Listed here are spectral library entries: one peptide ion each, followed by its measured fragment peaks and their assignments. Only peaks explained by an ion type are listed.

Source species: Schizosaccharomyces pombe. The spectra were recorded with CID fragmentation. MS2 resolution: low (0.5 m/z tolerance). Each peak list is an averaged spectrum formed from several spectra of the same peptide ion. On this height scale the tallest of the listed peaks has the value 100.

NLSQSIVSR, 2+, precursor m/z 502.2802
[175.10, 2] y1
[200.10, 18] a2
[211.00, 2] b2-NH3
[228.00, 18] b2
[262.30, 8] y2
[297.10, 7] b3-H2O
[315.20, 5] b3
[361.20, 14] y3
[425.10, 3] b4-H2O
[474.40, 8] y4
[561.30, 15] y5
[625.40, 2] b6-H2O
[672.40, 2] y6-NH3
[689.30, 31] y6
[724.40, 2] b7-H2O
[742.50, 7] b7
[743.40, 2] b7 13C
[776.40, 100] y7
[777.40, 15] y7 13C
Estimated probability: 99%

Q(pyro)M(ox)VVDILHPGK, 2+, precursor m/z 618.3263
[259.10, 23] b2
[283.20, 7] y3-H2O
[301.20, 83] y3
[330.20, 14] a3
[358.20, 53] b3
[359.10, 7] b3 13C
[420.30, 22] y4-H2O
[429.20, 14] a4
[438.30, 34] y4
[457.20, 28] b4
[551.30, 44] y5
[552.40, 10] y5 13C
[572.20, 59] b5
[573.30, 14] b5 13C
[609.10, 45] precursor-H2O^2
[657.30, 6] a6
[664.40, 52] y6
[665.50, 14] y6 13C
[685.30, 43] b6
[686.30, 10] b6 13C
[761.50, 10] y7-H2O
[779.40, 95] y7
[780.50, 29] y7 13C
[798.40, 17] b7
[799.40, 6] b7 13C
[878.50, 26] y8
[879.60, 9] y8 13C
[935.40, 100] b8
[936.40, 35] b8 13C
Estimated probability: 99%